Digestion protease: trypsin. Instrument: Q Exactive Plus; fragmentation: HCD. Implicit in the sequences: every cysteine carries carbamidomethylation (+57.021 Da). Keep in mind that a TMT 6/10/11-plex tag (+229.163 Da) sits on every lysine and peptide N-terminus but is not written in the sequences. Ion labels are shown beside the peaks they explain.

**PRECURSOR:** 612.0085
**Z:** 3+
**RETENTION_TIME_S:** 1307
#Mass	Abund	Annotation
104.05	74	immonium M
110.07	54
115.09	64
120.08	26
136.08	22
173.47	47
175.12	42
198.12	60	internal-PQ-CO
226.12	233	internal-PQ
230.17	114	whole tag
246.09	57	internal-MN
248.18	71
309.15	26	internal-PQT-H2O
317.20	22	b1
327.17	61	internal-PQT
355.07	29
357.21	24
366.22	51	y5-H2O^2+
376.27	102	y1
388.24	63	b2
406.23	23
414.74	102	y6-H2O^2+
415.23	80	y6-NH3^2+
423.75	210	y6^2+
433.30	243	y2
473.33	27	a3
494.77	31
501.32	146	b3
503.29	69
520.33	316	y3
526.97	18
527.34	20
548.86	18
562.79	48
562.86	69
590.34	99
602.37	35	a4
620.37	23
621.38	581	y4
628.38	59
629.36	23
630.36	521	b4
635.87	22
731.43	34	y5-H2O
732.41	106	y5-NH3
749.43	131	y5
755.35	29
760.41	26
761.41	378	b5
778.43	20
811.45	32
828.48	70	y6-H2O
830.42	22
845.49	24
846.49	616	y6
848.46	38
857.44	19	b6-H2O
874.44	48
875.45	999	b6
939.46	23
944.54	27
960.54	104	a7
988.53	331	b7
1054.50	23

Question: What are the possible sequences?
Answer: SALEMNLPQTSGK
P(correct): 99%

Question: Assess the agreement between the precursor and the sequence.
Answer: m/z (calc) = 612.0097; error = -1.9 ppm.

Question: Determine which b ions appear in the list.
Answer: b1, b2, b3, b4, b5, b6 and b7.

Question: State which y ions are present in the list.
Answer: y1, y2, y3, y4, y5 and y6.